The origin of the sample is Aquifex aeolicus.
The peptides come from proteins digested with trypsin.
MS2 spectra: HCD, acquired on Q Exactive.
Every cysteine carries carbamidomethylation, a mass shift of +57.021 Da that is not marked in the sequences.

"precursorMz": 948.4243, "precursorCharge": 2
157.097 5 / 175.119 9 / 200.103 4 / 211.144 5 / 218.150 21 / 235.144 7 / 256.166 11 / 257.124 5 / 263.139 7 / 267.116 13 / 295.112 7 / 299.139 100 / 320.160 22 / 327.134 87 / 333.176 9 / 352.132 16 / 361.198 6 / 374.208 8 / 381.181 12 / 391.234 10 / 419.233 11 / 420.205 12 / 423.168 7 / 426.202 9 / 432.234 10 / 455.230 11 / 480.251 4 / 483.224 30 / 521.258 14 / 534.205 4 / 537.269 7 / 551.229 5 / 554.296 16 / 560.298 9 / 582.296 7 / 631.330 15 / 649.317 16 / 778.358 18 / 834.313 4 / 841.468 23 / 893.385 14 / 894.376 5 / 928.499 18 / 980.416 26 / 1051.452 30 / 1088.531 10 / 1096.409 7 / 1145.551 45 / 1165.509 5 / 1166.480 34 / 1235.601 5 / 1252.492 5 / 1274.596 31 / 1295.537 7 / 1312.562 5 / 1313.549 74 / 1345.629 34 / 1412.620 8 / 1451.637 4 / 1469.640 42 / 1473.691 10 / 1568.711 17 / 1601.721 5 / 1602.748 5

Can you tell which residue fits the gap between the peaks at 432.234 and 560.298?
A difference of 128.064 is observed; it matches glutamine (Q), residue mass 128.059.

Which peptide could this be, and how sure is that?
MYGAQAEGCSPIAQAWR, 90%

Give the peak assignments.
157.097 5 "?" / 175.119 9 "y1+" / 200.103 4 "?" / 211.144 5 "?" / 218.150 21 "?" / 235.144 7 "?" / 256.166 11 "?" / 257.124 5 "int GAQ" / 263.139 7 "?" / 267.116 13 "a2+" / 295.112 7 "b2+" / 299.139 100 "?" / 320.160 22 "?" / 327.134 87 "?" / 333.176 9 "?" / 352.132 16 "b3+" / 361.198 6 "y2+" / 374.208 8 "?" / 381.181 12 "?" / 391.234 10 "?" / 419.233 11 "?" / 420.205 12 "?" / 423.168 7 "b4+" / 426.202 9 "?" / 432.234 10 "y3+" / 455.230 11 "?" / 480.251 4 "?" / 483.224 30 "?" / 521.258 14 "?" / 534.205 4 "b5-NH3+" / 537.269 7 "?" / 551.229 5 "b5+" / 554.296 16 "?" / 560.298 9 "y4+" / 582.296 7 "?" / 631.330 15 "y5+" / 649.317 16 "?" / 778.358 18 "?" / 834.313 4 "?" / 841.468 23 "y7+" / 893.385 14 "?" / 894.376 5 "?" / 928.499 18 "y8+" / 980.416 26 "?" / 1051.452 30 "?" / 1088.531 10 "y9+" / 1096.409 7 "?" / 1145.551 45 "y10+" / 1165.509 5 "?" / 1166.480 34 "?" / 1235.601 5 "?" / 1252.492 5 "?" / 1274.596 31 "y11+" / 1295.537 7 "?" / 1312.562 5 "?" / 1313.549 74 "?" / 1345.629 34 "y12+" / 1412.620 8 "?" / 1451.637 4 "?" / 1469.640 42 "?" / 1473.691 10 "y13+" / 1568.711 17 "?" / 1601.721 5 "?" / 1602.748 5 "?"